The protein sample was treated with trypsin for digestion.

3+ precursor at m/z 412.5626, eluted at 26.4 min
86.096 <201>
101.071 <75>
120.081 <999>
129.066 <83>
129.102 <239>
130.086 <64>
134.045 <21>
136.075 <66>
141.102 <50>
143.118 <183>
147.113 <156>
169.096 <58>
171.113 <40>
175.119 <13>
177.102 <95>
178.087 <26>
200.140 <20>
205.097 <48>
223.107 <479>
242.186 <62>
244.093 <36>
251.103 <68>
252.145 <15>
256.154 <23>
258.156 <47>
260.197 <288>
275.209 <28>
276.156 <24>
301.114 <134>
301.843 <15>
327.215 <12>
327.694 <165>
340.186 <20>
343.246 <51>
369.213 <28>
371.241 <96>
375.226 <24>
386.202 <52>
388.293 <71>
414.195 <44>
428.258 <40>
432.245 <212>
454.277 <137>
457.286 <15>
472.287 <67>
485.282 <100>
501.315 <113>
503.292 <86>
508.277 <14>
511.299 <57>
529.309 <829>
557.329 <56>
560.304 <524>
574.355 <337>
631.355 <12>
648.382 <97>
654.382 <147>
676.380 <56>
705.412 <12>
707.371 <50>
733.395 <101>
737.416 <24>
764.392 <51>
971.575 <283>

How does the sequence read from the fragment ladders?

The neutral mass of the precursor (m/z 412.5626, 3+) is 1234.666 Da.

y ladder from the C-terminus, baseline water + proton = 19.018:
y1 147.113: +128.095 = K
y2 260.197: +113.084 = L/I
y3 375.226: +115.029 = D
y4 432.245: +57.019 = G
y 560.304: +128.059 = possibly Q, or A + G (order not shown)
y 707.371: +147.067 = F
y 764.392: +57.021 = G
Final y -> MH+: 471.28 = unidentified residues

b fragments, read from the N-terminus, starting with one proton (1.007):
b2 258.156: +257.149 = possibly E + K, or R + T (order not shown)
b3 371.241: +113.085 = L/I
b4 472.287: +101.046 = T
b5 529.309: +57.022 = G
b6 676.380: +147.071 = F
b7 733.395: +57.015 = G

Joining the ladders at b 733.395 and y 432.245: 71.04 = A

What the steps support is [257.149 Da]LTGFGAGDLK; they leave the rest open. I and L are not distinguished.

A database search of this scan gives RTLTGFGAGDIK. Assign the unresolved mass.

The gap of 257.149 is RT, calculated 257.149.
Peptide mass: 1234.667 Da (calculated).

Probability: 0.99
What each peak is:
- imm L/I, 86.10
- int GA-CO, 101.07
- imm F, 120.08
- int GA, 129.07
- y1-H2O, 129.10
- y1-NH3, 130.09
- y1, 147.11
- int GF-CO, 177.10
- int GF, 205.10
- y2-H2O, 242.19
- int AGD, 244.09
- y5²⁺, 252.15
- b5-H2O²⁺, 256.15
- b2, 258.16
- y2, 260.20
- int GAGD, 301.11
- a3, 343.25
- b3, 371.24
- y3, 375.23
- y4, 432.25
- b4-H2O, 454.28
- b4, 472.29
- a5, 501.32
- b5-H2O, 511.30
- b5, 529.31
- y6, 560.30
- a6, 648.38
- b6, 676.38
- y7, 707.37
- b7, 733.40
- y8, 764.39